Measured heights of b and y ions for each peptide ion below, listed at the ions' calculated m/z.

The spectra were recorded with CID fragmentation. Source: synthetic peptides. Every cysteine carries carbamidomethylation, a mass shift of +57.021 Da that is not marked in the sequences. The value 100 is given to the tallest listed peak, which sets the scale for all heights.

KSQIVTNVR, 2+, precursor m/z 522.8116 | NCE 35
175.12 13 y1
216.13 14 b2
229.14 1 b4 2+
245.14 1 y4 2+
274.19 8 y2
294.68 1 y5 2+
329.20 10 b6 2+
344.19 3 b3
351.22 1 y6 2+
386.22 1 b7 2+
388.23 10 y3
415.25 2 y7 2+
435.76 3 b8 2+
457.28 14 b4
489.28 52 y4
556.35 9 b5
588.35 80 y5
657.39 3 b6
701.43 53 y6
771.44 2 b7
829.49 38 y7
870.50 9 b8
916.52 100 y8

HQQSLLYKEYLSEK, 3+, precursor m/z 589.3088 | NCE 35
182.10 1 y3 2+
241.11 3 b4 2+
266.12 14 b2
276.16 5 y2
297.65 2 b5 2+
320.17 1 y5 2+
354.20 1 b6 2+
363.19 21 y3
394.18 6 b3
448.74 27 y7 2+
476.27 12 y4
481.22 9 b4
499.77 1 b8 2+
530.27 22 y8 2+
564.30 24 b9 2+
594.30 22 b5
639.33 33 y5
643.36 5 y10 2+
645.83 11 b10 2+
686.87 13 y11 2+
702.37 12 b11 2+
707.38 75 b6
745.89 6 b12 2+
750.90 63 y12 2+
768.38 96 y6
810.41 26 b13 2+
814.93 100 y13 2+
870.45 61 b7
896.47 42 y7
998.54 5 b8
1059.54 27 y8
1127.58 1 b9
1172.62 6 y9
1285.70 2 y10
1290.65 1 b10
1372.74 1 y11
1490.76 1 b12
1500.79 1 y12

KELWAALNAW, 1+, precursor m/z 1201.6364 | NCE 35
371.23 3 b3
390.18 1 y3
503.26 1 y4
557.31 5 b4
628.35 15 b5
699.38 14 b6
812.47 42 b7
831.41 4 y7
926.51 25 b8
944.50 3 y8
997.55 100 b9
1073.54 2 y9